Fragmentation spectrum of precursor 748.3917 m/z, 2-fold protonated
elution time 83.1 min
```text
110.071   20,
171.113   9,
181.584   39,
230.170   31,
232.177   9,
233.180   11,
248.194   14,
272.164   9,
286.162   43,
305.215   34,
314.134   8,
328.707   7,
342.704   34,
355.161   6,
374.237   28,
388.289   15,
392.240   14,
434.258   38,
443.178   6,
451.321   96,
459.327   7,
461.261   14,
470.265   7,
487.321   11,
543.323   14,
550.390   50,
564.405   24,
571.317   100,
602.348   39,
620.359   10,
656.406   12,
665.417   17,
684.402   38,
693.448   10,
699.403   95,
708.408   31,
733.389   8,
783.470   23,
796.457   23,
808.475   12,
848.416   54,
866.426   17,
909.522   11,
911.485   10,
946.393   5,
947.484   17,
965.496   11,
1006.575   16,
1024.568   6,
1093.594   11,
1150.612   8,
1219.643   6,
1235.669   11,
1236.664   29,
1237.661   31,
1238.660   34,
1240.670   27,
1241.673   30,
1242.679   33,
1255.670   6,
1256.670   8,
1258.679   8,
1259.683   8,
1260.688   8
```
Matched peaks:
  451.32 y1 +K[TMTpro]
  550.39 y2 +V
  665.42 y3 +D
  796.46 y4 +M
  911.49 y5 +D
  1024.57 y6 +L
  946.39 b5
  487.32 b2-H3PO4
  602.35 b3-H3PO4
  733.39 b4-H3PO4
  848.42 b5-H3PO4
  947.48 b6-H3PO4
  699.40 prec-H3PO4(2+)
  305.22 tag ion
Proposed peptides:
1. [TMTpro]-S[Phospho]LDMDVK[TMTpro] (0.99)
Formula: C49[13C]14H109N10[15N]4O22PS; Calculated monoisotopic mass: 1494.7650 Da; Matched intensity: 33%; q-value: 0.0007; Protein match: Uncharacterized protein (PF3D7_0508900, Q8I414); Organism: Plasmodium falciparum; Precursor neutral mass: 1494.769 Da; Residues the ladder does not order: none

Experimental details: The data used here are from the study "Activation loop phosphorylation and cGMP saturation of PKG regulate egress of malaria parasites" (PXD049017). The sample originates from Plasmodium falciparum 3D7. Experimental condition: strain: 3D7; material: schizonts; treatment: compound 2 for 2 h then washout for 15 min; extract: phosphopeptides (SMOAC TiO2 and Fe-NTA), high pH reversed-phase fraction; tmt mix: PKG-GFP control, pkg T695A and pkg T695E lines (rapamycin treated), 3 biological x 2 technical replicates; fraction: 4. Enzymatic digestion was performed using trypsin. Acquisition details: instrument Orbitrap Eclipse, fragmentation HCD.